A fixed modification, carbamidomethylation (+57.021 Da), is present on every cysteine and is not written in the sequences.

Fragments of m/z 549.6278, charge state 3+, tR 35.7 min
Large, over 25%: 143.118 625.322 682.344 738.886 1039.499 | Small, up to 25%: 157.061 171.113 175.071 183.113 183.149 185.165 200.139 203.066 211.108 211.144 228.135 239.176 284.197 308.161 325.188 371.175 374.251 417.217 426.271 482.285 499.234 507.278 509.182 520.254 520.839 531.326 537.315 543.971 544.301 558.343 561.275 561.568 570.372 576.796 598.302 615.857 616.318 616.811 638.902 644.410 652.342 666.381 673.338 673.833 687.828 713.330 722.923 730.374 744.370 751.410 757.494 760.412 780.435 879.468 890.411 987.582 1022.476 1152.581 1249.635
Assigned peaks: 143.118 is a2, 171.113 is b2, 183.149 is PL-CO internal, 200.139 is y2-H2O, 211.144 is PL internal, 228.135 is LN internal, 284.197 is b3, 325.188 is LNP internal, 371.175 is PLC internal, 374.251 is y3, 499.234 is PLCQ internal, 520.254 is y8++, 537.315 is y4, 576.796 is y9++, 598.302 is PLCQV internal, 616.318 is y10-H2O++, 616.811 is y10-NH3++, 625.322 is y10++, 652.342 is y5, 673.338 is y11-H2O++, 673.833 is y11-NH3++, 682.344 is y11++, 713.330 is PLCQVD internal, 730.374 is y12-NH3++, 738.886 is y12++, 751.410 is y6, 879.468 is y7, 1022.476 is y8-NH3, 1039.499 is y8, 1152.581 is y9, 1249.635 is y10
Match: AVLNPLCQVDYRAK - confident
Share of listed intensity explained: 77% | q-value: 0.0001 | Observed mass: 1645.862 Da | Residues whose order the peaks leave open: A1-V2, R12-K14

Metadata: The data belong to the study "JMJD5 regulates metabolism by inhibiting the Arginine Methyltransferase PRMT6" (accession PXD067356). The study's record names Homo sapiens and Mus musculus. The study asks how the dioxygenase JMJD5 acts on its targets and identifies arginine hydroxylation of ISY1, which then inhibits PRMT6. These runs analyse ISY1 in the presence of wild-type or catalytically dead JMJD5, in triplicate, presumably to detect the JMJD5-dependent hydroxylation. Sample details: genotype: JMJD5 wild type. The enzyme used for digestion was trypsin. MS/MS on Orbitrap Fusion Lumos, fragmentation by HCD.